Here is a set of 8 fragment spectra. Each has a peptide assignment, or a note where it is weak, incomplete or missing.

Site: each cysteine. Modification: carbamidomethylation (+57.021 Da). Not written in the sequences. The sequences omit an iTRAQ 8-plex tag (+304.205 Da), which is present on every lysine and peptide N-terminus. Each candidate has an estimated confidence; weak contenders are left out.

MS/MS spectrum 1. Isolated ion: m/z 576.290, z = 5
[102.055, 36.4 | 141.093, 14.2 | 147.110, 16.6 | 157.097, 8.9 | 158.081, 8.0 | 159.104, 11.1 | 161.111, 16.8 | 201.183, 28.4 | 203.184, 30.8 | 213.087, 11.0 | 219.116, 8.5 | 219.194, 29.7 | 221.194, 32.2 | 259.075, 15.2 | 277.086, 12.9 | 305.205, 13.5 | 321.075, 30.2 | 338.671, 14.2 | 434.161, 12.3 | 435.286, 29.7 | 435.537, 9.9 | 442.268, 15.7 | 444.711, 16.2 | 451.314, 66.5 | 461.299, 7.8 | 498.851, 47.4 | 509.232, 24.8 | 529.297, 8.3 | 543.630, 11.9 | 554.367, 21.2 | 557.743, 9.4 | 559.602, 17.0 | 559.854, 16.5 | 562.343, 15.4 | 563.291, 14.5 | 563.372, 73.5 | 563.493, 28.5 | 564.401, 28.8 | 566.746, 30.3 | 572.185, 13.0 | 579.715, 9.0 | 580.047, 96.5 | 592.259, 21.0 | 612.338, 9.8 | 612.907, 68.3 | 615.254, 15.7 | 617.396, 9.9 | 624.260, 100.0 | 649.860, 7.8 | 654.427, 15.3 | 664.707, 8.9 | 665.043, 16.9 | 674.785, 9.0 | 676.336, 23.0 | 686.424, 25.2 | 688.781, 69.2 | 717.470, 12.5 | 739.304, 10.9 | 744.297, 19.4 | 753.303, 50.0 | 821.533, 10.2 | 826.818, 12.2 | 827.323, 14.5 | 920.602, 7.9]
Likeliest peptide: HSM[Oxidation]PDEDDEEM[Oxidation]VEKLK picked at isotope +1
Posterior probability: 99%
Formula: C100[13C]21H198N29[15N]3O43S2
Fragment matches: immonium E at 102.055; int. PD at 213.087; int. EM[Oxidation]-H2O at 259.075; int. EM[Oxidation] at 277.086; b3 2+ at 338.671; b1 at 442.268; b5 2+ at 444.711; y1 at 451.314; y3 2+ at 498.851; b6 2+ at 509.232; b2 at 529.297; y4-H2O 2+ at 554.367; b7-H2O 2+ at 557.743; int. EK at 562.343; prec-CH4SO 5+ at 563.291; y4 2+ at 563.372; prec-CH4SO 5+ isotope at 563.493; y2 at 564.401; b7 2+ at 566.746; int. PDEDD at 572.185; b3-CH4SO at 612.338; y5 2+ at 612.907; b8-H2O 2+ at 615.254; b8 2+ at 624.260; y6-CH4SO 2+ at 654.427; b3 at 676.336; y6 2+ at 686.424; b9 2+ at 688.781; b10-H2O 2+ at 744.297; b10 2+ at 753.303; b11 2+ at 826.818; b11 2+ isotope at 827.323

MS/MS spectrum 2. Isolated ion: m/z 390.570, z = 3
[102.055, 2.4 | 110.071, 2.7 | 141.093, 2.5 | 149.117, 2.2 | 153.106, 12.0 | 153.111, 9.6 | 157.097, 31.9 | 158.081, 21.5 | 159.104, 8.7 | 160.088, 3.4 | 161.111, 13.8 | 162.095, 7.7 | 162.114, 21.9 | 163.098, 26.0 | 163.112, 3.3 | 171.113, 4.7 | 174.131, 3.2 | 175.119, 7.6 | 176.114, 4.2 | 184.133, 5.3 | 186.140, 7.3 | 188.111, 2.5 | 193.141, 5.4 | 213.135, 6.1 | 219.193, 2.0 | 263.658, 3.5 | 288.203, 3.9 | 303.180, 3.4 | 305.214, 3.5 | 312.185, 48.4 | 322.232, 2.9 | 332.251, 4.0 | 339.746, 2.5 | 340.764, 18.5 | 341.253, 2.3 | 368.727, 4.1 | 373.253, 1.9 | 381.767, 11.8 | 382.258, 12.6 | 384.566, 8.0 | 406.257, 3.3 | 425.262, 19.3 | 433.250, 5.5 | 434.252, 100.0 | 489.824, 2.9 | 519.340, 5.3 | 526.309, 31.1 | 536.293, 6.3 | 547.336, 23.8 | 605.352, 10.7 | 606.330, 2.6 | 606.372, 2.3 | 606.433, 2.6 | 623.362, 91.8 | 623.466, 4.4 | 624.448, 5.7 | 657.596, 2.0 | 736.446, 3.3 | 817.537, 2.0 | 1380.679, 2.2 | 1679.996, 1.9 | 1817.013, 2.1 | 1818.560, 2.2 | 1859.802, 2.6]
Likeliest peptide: EIPTHLR
Posterior probability: 99%
Formula: C45[13C]7H88N15[15N]O14
Fragment matches: immonium E at 102.055; immonium H at 110.071; y1 at 175.119; y3 2+ at 213.135; y4 2+ at 263.658; y2 at 288.203; y5-H2O 2+ at 303.180; tag ion at 305.214; y5 2+ at 312.185; y6 2+ at 368.727; prec-H2O 3+ at 384.566; a1 at 406.257; y3 at 425.262; b1 at 434.252; a2 at 519.340; y4 at 526.309; b2 at 547.336; y5-H2O at 605.352; y5-NH3 at 606.330; y5 at 623.362; y6 at 736.446

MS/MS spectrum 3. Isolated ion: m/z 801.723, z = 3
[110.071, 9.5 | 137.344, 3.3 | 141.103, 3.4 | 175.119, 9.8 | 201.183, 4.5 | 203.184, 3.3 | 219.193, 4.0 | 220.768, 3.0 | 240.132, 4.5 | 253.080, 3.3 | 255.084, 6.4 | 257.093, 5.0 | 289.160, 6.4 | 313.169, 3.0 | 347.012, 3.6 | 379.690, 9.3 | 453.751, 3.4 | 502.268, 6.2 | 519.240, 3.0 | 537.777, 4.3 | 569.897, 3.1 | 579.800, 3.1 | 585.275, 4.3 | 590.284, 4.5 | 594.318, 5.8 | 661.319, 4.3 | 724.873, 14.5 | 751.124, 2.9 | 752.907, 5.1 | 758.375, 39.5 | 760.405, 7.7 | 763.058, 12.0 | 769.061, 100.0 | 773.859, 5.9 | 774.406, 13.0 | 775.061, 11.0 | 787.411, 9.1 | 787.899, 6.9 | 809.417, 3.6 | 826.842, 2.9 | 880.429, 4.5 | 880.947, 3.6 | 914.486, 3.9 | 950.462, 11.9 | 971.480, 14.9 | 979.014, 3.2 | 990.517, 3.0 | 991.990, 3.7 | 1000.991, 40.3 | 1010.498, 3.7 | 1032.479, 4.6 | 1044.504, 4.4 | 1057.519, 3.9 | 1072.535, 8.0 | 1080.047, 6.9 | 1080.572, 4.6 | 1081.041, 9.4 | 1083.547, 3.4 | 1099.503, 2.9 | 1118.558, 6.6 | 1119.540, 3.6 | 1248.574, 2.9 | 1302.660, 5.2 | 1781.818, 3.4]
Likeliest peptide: TAS[Phospho]ADRDALFGGVPAATEGGR
Posterior probability: 80%
Lower-ranked matches: T[Phospho]ASADRDALFGGVPAATEGGR, 15%
These differ only in where the modification sits.
Fragment matches (first sequence): y1 at 175.119; int. PAA at 240.132; y3 at 289.160; y8 2+ at 379.690; b7-H3PO4 2+ at 502.268; y5 at 519.240; b8-H3PO4 2+ at 537.777; y6 at 590.284; b9-H3PO4 2+ at 594.318; y7 at 661.319; b12-H3PO4 2+ at 724.873; y8 at 758.375; prec-H3PO4 3+ at 769.061; b12 2+ at 773.859; b13-H3PO4 2+ at 774.406; y16 2+ at 787.411; y18 2+ at 880.429; y10 at 914.486; y20-H3PO4 2+ at 950.462; y11 at 971.480; y12 at 1118.558; y14 at 1302.660

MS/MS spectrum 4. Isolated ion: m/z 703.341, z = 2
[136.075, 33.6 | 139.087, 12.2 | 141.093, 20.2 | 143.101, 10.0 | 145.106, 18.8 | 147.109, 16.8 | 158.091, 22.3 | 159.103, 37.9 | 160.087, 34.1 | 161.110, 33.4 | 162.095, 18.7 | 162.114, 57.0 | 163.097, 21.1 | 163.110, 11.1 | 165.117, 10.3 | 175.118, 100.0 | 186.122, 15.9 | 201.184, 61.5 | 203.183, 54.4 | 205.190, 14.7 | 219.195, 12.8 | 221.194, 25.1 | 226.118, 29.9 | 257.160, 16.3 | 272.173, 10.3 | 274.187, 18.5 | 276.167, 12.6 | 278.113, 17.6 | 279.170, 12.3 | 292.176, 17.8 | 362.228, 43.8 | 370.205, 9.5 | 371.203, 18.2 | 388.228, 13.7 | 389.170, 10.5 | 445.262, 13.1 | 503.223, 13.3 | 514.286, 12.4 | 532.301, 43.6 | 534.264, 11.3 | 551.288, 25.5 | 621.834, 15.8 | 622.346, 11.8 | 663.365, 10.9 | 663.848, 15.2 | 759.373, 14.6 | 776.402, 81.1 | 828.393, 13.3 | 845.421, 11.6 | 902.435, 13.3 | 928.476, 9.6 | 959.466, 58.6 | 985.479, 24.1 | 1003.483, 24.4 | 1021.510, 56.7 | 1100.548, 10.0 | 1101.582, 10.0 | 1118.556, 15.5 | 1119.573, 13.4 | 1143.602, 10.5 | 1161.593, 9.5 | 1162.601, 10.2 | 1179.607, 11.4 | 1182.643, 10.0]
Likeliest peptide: GTS[Phospho]PQYNVR
Posterior probability: 90%
Lower-ranked matches: GT[Phospho]SPQYNVR, 5%
These differ only in where the modification sits.
Formula: C50[13C]7H93N17[15N]O21P
Fragment matches (first sequence): immonium Y at 136.075; y1-NH3 at 158.091; y1 at 175.118; y2-NH3 at 257.160; y2 at 274.187; b1 at 362.228; y3-NH3 at 371.203; y3 at 388.228; b2-H2O at 445.262; int. PQYN at 503.223; b3-H3PO4 at 532.301; y4-NH3 at 534.264; y4 at 551.288; y6-NH3 at 759.373; y6 at 776.402; y7-H3PO4 at 845.421

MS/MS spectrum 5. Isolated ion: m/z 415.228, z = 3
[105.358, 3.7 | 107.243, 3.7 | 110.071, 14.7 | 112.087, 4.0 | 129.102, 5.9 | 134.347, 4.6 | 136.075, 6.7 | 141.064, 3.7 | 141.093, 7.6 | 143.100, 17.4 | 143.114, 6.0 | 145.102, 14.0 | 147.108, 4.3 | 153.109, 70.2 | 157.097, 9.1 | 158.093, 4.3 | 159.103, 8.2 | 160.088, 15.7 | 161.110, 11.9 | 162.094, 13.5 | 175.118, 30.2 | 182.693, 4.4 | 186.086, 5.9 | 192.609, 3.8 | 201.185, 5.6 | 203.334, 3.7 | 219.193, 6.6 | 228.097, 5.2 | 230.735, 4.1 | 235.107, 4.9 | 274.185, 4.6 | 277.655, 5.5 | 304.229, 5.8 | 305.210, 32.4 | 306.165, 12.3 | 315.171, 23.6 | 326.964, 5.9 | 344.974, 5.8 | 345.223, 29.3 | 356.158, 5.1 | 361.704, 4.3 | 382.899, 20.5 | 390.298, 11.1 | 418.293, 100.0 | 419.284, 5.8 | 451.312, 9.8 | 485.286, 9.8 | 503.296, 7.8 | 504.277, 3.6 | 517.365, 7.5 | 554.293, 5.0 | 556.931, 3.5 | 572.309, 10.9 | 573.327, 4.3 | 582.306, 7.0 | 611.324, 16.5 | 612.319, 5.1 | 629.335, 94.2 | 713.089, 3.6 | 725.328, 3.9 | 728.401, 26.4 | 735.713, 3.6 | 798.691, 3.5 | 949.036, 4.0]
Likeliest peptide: IVGS[Phospho]SAAVR
Posterior probability: 75%
Lower-ranked matches: IVGSS[Phospho]AAVR, 25%
These differ only in where the modification sits.
Fragment matches (first sequence): immonium R-NH3 at 112.087; int. VG-CO at 129.102; int. VG at 157.097; y1-NH3 at 158.093; y1 at 175.118; y2 at 274.185; tag ion at 305.210; y7-H3PO4 2+ at 315.171; y3 at 345.223; a1 at 390.298; b1 at 418.293; y5-H2O at 485.286; y5 at 503.296; b2 at 517.365; y6-H3PO4 at 572.309; y7-H3PO4 at 629.335; y8-H3PO4 at 728.401

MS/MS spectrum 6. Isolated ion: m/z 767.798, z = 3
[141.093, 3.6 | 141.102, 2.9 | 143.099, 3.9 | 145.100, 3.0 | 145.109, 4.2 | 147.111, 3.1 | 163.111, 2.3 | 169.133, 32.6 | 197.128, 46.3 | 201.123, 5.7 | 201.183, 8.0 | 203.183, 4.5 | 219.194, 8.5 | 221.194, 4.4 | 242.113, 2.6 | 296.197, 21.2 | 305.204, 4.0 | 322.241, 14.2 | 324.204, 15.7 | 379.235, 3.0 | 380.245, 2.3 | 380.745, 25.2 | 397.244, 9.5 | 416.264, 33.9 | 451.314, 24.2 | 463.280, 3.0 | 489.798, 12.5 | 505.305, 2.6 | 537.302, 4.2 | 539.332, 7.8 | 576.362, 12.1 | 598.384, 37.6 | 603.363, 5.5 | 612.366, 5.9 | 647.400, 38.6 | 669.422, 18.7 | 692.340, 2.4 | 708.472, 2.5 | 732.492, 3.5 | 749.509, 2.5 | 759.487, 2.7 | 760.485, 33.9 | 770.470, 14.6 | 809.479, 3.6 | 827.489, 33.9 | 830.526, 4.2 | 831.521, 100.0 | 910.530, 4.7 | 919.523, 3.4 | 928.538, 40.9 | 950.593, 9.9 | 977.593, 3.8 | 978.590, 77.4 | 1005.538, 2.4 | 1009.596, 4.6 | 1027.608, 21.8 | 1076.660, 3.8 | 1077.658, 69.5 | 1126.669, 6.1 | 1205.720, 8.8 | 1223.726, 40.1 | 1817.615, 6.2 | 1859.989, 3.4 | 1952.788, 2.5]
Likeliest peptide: GTLALAFVPVVTGTAFK picked at isotope +1
Posterior probability: 99%
Formula: C95[13C]14H178N24[15N]2O27
Fragment matches: int. VP-CO at 169.133; int. VP at 197.128; int. VT at 201.123; int. VPV at 296.197; int. PVVT at 397.244; y1 at 451.314; b2 at 463.280; y7-H2O 2+ at 505.305; b3 at 576.362; y2 at 598.384; y9-H2O 2+ at 603.363; y9 2+ at 612.366; b4 at 647.400; y3 at 669.422; a5 at 732.492; b5 at 760.485; y4 at 770.470; y5-H2O at 809.479; y5 at 827.489; b6 at 831.521; y6-H2O at 910.530; y6 at 928.538; a7 at 950.593; b7 at 978.590; y7-H2O at 1009.596; y7 at 1027.608; b8 at 1077.658; y8 at 1126.669; y9-H2O at 1205.720; y9 at 1223.726

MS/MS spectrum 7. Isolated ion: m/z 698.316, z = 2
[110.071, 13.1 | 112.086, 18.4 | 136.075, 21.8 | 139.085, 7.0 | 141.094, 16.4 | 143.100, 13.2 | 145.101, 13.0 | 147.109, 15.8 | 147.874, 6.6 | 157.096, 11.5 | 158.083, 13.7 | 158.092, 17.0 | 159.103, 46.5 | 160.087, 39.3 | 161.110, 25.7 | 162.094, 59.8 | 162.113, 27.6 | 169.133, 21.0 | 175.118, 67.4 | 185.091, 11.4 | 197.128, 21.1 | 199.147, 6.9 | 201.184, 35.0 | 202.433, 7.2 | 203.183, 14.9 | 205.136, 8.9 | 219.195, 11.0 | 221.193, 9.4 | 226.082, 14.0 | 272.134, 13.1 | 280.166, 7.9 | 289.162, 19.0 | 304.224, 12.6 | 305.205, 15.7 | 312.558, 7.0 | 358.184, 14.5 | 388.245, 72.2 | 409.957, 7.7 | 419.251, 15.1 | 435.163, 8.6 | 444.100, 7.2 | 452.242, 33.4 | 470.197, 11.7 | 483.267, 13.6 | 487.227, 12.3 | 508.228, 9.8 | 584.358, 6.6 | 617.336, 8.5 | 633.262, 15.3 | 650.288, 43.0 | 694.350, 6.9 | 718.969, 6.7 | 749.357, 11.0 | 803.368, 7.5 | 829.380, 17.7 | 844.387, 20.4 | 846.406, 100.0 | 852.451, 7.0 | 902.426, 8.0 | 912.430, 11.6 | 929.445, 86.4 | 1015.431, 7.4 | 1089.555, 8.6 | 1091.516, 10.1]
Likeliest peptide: M[Oxidation]PVYES[Phospho]NR
Posterior probability: 99%
Formula: C49[13C]7H91N15[15N]O21PS
Fragment matches: immonium R-NH3 at 112.086; immonium Y at 136.075; y1-NH3 at 158.092; y1 at 175.118; y2-NH3 at 272.134; y2 at 289.162; y3-H3PO4 at 358.184; b1 at 452.242; y4-H3PO4 at 487.227; y5-H3PO4 at 650.288; y6-H3PO4 at 749.357; y7-H3PO4 at 846.406

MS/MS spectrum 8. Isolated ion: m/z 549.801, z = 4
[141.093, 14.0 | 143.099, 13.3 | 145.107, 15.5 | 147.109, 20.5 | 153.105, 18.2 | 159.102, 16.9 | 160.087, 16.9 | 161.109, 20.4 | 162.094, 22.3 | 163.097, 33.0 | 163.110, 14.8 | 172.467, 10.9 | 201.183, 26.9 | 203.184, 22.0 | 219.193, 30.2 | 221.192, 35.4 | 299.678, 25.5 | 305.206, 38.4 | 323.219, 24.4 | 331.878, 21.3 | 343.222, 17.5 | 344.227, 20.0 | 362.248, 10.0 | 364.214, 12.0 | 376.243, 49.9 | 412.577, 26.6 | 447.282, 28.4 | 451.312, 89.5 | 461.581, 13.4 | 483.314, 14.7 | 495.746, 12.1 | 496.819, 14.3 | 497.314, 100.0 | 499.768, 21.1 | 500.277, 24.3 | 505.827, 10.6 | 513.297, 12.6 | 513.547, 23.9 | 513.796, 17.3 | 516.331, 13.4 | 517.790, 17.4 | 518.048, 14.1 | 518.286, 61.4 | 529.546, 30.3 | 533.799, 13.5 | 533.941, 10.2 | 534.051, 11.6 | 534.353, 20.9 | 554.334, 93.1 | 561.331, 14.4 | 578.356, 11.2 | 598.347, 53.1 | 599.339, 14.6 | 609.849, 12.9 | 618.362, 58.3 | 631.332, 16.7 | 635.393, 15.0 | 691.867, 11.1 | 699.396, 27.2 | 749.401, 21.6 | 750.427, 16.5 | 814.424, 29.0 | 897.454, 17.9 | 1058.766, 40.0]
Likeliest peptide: AANKNQM[Oxidation]DTM[Oxidation]K
Posterior probability: 99%
Formula: C70[13C]21H158N25[15N]3O29S2
Fragment matches: y2 2+ at 299.678; tag ion at 305.206; b1 at 376.243; b2 at 447.282; y1 at 451.312; b4 2+ at 497.314; prec-CH4SO 4+ at 533.799; prec-CH4SO 4+ isotope at 534.051; y2-CH4SO at 534.353; b5 2+ at 554.334; b3 at 561.331; y2 at 598.347; y2 isotope at 599.339; b6-NH3 2+ at 609.849; b6 2+ at 618.362; y3-CH4SO at 635.393; b7 2+ at 691.867; y3 at 699.396; b8 2+ at 749.401; y4-CH4SO at 750.427; y4 at 814.424; y5-CH4SO at 897.454

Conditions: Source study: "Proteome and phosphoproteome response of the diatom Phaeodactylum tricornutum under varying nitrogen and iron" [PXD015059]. The sample was taken from Phaeodactylum tricornutum. Run on LTQ Orbitrap Velos.